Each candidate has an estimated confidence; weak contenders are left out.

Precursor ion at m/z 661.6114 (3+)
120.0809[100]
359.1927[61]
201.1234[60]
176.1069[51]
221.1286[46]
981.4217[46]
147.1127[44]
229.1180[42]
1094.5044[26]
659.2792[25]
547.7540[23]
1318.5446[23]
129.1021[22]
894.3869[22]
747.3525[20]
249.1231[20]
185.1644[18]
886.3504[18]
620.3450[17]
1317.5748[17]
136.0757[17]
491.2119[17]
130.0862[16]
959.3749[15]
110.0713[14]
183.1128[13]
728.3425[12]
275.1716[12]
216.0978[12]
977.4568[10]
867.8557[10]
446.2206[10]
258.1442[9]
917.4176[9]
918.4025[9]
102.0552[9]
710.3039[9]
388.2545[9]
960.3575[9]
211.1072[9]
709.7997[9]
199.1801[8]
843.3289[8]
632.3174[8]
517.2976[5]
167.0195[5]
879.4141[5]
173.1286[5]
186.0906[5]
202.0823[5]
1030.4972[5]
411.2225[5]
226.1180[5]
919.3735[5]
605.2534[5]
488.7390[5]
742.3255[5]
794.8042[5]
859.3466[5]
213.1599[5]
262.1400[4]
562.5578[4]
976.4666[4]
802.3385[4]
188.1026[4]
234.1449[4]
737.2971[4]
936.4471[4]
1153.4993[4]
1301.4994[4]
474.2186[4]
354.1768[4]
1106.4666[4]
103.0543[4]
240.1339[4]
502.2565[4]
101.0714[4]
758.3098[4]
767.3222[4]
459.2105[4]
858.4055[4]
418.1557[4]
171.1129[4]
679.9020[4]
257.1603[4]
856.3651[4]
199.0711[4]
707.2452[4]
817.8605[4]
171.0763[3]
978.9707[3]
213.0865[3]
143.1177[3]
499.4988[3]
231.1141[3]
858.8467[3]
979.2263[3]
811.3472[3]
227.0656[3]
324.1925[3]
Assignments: {"147.11": "y1", "262.14": "y2", "359.19": "y3", "474.22": "y4", "605.25": "y5", "742.33": "y6", "856.37": "y7", "1106.47": "y9", "1317.57": "y11", "659.28": "y11(2+)", "709.80": "y12(2+)", "767.32": "y13(2+)", "867.86": "y15(2+)", "249.12": "b2", "129.10": "y1-H2O", "130.09": "y1-NH3", "758.31": "y13-H2O(2+)", "858.85": "y15-H2O(2+)", "231.11": "b2-H2O", "859.35": "b8-H2O", "221.13": "a2", "418.16": "int(TNSN[+0.9840])", "110.07": "imm. H", "120.08": "imm. F", "136.08": "imm. Y", "710.30": "y12(2+) 13C"}
Best candidate: FTNSN[+0.9840]TPNSYNHMDPDK
Posterior probability: 80%
Also possible: FTN[+0.9840]SNTPNSYNHMDPDK (15%)
Too few site-determining ions to place the modification firmly.
Protein match: Torsin-1A-interacting protein 1 (TOR1AIP1, Q5JTV8); Organism: Homo sapiens

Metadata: The origin of the sample is Homo sapiens. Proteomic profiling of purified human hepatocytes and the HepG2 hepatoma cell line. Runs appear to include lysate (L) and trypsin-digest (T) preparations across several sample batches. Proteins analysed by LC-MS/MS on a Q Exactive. Sample details: method: Q Exactive, LC-MS/MS. The digestion used trypsin. Fragmentation method: HCD.